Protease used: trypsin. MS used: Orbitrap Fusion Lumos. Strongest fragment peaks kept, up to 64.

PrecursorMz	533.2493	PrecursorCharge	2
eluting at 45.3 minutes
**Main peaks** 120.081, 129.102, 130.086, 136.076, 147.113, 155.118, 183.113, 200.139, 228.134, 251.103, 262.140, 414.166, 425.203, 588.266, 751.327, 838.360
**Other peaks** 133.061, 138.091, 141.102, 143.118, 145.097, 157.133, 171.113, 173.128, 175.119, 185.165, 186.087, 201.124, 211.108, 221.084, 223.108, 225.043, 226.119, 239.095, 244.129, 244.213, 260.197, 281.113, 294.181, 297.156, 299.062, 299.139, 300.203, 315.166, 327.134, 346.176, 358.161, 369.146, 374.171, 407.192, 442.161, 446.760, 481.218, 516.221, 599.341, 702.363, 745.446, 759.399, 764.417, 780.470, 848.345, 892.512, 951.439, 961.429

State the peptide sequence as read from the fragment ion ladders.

The neutral mass of the precursor (m/z 533.2493, 2+) is 1064.484 Da.

The y ladder begins at 19.018 (water plus a proton) and is read from the C-terminus:
y1 147.113: +128.095 = K
y2 262.140: +115.027 = D
y3 425.203: +163.063 = Y
y4 588.266: +163.063 = Y
y5 751.327: +163.061 = Y
y6 838.360: +87.033 = S
y7 951.439: +113.079 = L/I
MH+ minus the last y ion: 114.05 = N

b series, read from the N-terminus, beginning at a proton (1.007):
b2 228.134: +227.127 = perhaps A + R, or L/I + N, or Q + V (order unknown)
b3 315.166: +87.032 = S

It matches NLSYYYDK, which is 1064.481 Da by calculation. The ladders do not distinguish L from I.

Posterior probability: 99%
Ions assigned: 147.113: y1, 262.140: y2, 425.203: y3, 588.266: y4, 751.327: y5, 838.360: y6, 951.439: y7, 228.134: b2, 315.166: b3, 129.102: y1-H2O, 130.086: y1-NH3, 244.129: y2-H2O, 407.192: y3-H2O, 211.108: b2-NH3, 297.156: b3-H2O, 200.139: a2, 173.128: LS-CO internal, 183.113: LS-H2O internal, 201.124: LS internal, 223.108: SY-CO internal, 251.103: SY internal, 299.139: YY-CO internal, 327.134: YY internal, 414.166: SYY internal, 442.161: YYD internal, 136.076: Y immonium